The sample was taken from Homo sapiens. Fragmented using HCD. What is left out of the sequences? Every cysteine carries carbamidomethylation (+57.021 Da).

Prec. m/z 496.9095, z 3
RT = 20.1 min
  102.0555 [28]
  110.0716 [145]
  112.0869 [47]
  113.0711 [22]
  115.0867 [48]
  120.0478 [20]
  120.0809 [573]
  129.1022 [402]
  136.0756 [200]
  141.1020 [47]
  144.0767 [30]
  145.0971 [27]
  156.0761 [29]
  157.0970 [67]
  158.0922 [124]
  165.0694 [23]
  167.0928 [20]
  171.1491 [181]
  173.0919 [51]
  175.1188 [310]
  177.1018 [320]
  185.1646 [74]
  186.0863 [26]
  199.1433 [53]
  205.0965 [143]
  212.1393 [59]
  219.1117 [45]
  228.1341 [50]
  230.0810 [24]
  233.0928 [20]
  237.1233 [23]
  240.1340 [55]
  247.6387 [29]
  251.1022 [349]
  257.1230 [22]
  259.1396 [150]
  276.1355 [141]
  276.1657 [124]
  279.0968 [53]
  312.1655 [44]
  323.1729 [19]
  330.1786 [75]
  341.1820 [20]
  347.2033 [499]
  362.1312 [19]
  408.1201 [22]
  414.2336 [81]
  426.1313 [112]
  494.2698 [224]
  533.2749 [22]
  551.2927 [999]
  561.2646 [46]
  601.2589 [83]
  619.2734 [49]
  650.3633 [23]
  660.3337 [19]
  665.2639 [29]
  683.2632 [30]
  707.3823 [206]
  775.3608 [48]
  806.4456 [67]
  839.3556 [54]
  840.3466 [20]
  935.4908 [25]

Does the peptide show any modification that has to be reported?
Yes; oxidation on M3.

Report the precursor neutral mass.
Subtract 1.00728 from the m/z and multiply the result by 3: 1487.707 Da.

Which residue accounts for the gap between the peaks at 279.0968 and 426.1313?
Gap 147.0345: methionine (M) with oxidation, residue mass 147.0354.

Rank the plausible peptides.
DYM[Oxidation]KEVGVGFATR - 99%

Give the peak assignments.
y(5): 551.2927
imm(F): 120.0809
y(3): 347.2033
int VG-CO: 129.1022
a(2): 251.1022
int GF-CO: 177.1018
y(1): 175.1188
y(4): 494.2698
y(7): 707.3823
imm(Y): 136.0756
y(2)-NH3: 259.1396
int GF: 205.0965
int M[Oxidation]K: 276.1355
y(1)-NH3: 158.0922
y(2): 276.1657
b(3): 426.1313
int KEVG: 414.2336
y(3)-NH3: 330.1786
int VG: 157.0970
y(8): 806.4456
b(7): 839.3556
b(2): 279.0968
int AT: 173.0919
b(5)-CH4SO: 619.2734
b(7)-CH4SO: 775.3608
imm(R-NH3): 112.0869
int FA: 219.1117
b(5): 683.2632
b(5)-H2O: 665.2639
y(4)²⁺: 247.6387
imm(E): 102.0555
int AT-CO: 145.0971
y(9): 935.4908
y(6): 650.3633
y(5)-H2O: 533.2749
b(3)-H2O: 408.1201
b(3)-CH4SO: 362.1312

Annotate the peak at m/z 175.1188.
You are looking at y(1) at m/z 175.1188, which corresponds to the last residue (R), charge 1+.

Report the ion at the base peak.
Assignment for m/z 551.2927: y(5), i.e. the last 5 residues (GFATR), charge 1+.

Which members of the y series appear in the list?
y1, y2, y3, y4, y5, y6, y7, y8 and y9.

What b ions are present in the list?
b2, b3, b5 and b7.